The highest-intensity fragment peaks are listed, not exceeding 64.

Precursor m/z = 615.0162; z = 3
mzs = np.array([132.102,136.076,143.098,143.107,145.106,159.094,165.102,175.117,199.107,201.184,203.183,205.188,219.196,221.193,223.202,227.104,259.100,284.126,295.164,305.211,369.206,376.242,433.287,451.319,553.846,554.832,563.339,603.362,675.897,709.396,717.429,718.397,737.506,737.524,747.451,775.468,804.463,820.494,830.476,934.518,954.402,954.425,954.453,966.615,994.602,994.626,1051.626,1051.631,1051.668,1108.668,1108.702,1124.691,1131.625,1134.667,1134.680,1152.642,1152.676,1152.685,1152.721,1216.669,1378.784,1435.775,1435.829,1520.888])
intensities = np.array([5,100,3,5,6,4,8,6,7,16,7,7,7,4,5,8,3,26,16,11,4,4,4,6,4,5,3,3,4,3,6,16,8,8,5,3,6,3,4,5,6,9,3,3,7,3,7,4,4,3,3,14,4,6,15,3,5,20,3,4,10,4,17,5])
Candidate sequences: {"[iTRAQ8plex]-K[iTRAQ8plex]QEGTPEGLYL": 0.99}
Elemental formula: C69[13C]14H135N19[15N]2O25; Theoretical neutral mass: 1842.0348 Da; Precursor error: -4.4 ppm; Matched intensity: 41%; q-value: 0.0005; Source protein: AAA+ ATPase domain-containing protein (PSMC1, A0ABI7X944); Taxon: Felis catus
Peak labels: {"132.10": "y1", "136.08": "Y immonium", "295.16": "y2", "305.21": "whole tag", "433.29": "b2^2", "709.40": "b8-H2O^2", "718.40": "b8^2", "737.51": "b1", "966.62": "a3", "994.60": "b3", "1051.63": "b4", "1134.67": "b5-H2O", "1152.69": "b5", "1378.78": "b7", "1435.78": "b8"}

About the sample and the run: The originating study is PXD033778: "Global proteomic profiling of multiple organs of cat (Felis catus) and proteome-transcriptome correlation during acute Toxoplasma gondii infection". The sample derives from Felis catus. Sample details: time: 7 days post-infection. The proteins were cleaved with trypsin. The data come from TripleTOF 5600.